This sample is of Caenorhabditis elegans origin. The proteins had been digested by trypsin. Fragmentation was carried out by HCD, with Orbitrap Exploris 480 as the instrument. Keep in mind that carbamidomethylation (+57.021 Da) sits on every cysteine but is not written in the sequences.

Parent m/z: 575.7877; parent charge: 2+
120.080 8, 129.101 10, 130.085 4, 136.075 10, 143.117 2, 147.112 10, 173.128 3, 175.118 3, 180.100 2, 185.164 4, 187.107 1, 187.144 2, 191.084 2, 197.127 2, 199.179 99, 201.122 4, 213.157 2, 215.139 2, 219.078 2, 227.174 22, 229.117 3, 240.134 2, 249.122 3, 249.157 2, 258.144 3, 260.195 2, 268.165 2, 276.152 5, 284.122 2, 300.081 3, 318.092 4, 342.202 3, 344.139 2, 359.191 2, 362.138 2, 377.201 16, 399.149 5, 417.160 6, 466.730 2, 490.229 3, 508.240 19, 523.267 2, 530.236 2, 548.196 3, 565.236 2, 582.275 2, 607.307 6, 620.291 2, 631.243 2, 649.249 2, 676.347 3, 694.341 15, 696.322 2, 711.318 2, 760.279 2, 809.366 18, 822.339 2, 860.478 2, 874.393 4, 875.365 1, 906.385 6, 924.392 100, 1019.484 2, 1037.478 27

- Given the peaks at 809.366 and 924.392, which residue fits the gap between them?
  A difference of 115.026 is observed; it matches aspartate (D), residue mass 115.027.

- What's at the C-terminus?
  It is lysine (K).

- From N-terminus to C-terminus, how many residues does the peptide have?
  It contains 10 residues.

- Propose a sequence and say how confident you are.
  LLDDSVMTEK (confident, 99%)

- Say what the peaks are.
  - 129.101: y1-H2O
- 130.085: y1-NH3
- 147.112: y1
- 187.107: internal-SV
- 199.179: a2
- 201.122: internal-LD-CO
- 227.174: b2
- 229.117: internal-LD
- 258.144: y2-H2O
- 276.152: y2
- 300.081: internal-DDS-H2O
- 318.092: internal-DDS
- 342.202: b3
- 359.191: y3-H2O
- 362.138: internal-MTE
- 377.201: y3
- 417.160: internal-DDSV
- 490.229: y4-H2O
- 508.240: y4
- 607.307: y5
- 694.341: y6
- 809.366: y7
- 906.385: y8-H2O
- 924.392: y8
- 1037.478: y9

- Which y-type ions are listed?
  y1, y2, y3, y4, y5, y6, y7, y8 and y9.

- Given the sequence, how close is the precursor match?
  The m/z should be 575.7866 in theory, so the error is +1.8 ppm.